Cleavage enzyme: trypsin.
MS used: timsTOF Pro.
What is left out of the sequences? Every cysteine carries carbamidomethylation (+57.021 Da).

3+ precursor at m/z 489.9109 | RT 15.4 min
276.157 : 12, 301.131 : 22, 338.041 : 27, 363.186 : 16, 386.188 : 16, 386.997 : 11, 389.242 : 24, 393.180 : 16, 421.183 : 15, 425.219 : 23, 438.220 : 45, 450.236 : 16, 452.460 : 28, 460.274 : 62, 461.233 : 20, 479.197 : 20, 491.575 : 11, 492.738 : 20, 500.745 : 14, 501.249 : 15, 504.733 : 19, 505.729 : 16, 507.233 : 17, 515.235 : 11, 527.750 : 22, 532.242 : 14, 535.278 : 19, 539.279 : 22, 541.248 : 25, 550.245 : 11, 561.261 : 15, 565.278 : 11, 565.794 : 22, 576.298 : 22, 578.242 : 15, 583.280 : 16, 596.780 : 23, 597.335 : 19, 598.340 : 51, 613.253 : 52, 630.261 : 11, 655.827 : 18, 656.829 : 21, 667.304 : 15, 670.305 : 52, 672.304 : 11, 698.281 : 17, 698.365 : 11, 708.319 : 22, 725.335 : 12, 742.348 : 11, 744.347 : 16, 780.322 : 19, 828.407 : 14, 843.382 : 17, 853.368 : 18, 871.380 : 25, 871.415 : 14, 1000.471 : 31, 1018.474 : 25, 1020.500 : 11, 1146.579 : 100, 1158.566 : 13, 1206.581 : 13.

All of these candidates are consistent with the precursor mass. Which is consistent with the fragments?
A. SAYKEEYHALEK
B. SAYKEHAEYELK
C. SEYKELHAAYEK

A
Ion matches (b and y): 11 for A, 4 for B and 2 for C.

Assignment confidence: 99%
Matched peaks: y2 at 276.157; y3 at 389.242; y4 at 460.274; y5 at 597.335; y8 at 1018.474; y9 at 1146.579; b4 at 450.236; b6 at 708.319; b7 at 871.380; b8++ at 504.733; b10++ at 596.780; y7-H2O at 871.415; y8-H2O at 1000.471; y8-H2O++ at 500.745; y9-NH3++ at 565.278; b5-H2O at 561.261; b7-H2O at 853.368; a7 at 843.382; y8-H2O++ M+1 at 501.249